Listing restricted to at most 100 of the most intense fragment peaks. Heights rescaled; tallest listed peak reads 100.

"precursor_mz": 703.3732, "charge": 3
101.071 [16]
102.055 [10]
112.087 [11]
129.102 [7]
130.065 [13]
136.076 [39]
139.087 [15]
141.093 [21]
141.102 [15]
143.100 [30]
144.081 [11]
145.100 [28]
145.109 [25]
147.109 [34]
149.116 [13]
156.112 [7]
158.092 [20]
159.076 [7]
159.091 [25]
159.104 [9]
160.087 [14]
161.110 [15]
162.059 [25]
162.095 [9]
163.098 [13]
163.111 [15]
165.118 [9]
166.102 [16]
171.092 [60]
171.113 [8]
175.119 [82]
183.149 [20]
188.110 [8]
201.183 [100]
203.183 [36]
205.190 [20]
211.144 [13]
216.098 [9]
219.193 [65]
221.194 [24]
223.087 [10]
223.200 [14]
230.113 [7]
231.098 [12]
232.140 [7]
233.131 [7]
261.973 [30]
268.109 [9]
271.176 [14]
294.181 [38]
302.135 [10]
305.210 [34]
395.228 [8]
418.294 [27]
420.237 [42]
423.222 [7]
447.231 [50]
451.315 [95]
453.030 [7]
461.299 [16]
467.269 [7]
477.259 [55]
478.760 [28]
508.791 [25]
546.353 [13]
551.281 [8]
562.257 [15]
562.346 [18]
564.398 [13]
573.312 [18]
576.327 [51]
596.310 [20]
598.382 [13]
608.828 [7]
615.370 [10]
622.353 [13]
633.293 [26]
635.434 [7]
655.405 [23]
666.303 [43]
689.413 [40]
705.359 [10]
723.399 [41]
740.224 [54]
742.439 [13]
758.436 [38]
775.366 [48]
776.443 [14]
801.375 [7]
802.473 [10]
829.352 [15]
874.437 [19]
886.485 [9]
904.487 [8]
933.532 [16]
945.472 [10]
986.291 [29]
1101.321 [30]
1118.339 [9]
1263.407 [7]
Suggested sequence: (+42.01)-M(+15.99)K(+304.21)TPLTEAVAAADSQGR
Est. probability: 90%
Modified residues: acetylation on the N-terminus, oxidation on M1 and an iTRAQ 8-plex tag on K2
Formula: C81[13C]7H150N25[15N]O31S
Monoisotopic mass: 2107.0886 Da
Precursor mass error: +4.3 ppm
Bond coverage: 11 of 16
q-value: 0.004
Species: Microcystis aeruginosa
Observed mass: 2107.098 Da
Order not fixed by the main ion series: M1-K2, P4-L5, T6-E7, S14-Q15
Explained peaks: Q immonium 101.071, E immonium 102.055, R-NH3 immonium 112.087, y1-NH3 158.092, a1 162.059, y1 175.119, y2 232.140, cleaved tag 305.210, y4 447.231, b5++ 467.269, b6-H2O++ 508.791, y5 562.257, b7-H2O++ 573.312, b8-H2O++ 608.828, b2 622.353, y6 633.293, b3 723.399, y8 775.366, y9 874.437, b5 933.532, y10 945.472

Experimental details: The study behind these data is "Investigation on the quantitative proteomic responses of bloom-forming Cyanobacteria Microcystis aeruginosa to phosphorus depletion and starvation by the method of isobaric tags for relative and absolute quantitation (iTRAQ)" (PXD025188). The sample originates from Microcystis aeruginosa. Experimental condition: strain: FACHB-905; material: cells; medium: BG-11 with varied phosphorus; time: 7 days; mixed conditions: phosphorus 5.4 mg/L (2 replicates), 0.054 mg/L (3 replicates), 0 mg/L (3 replicates); fraction: SCX fraction 6. The enzyme used for digestion was trypsin. Fragmentation: HCD; instrument: Q Exactive HF.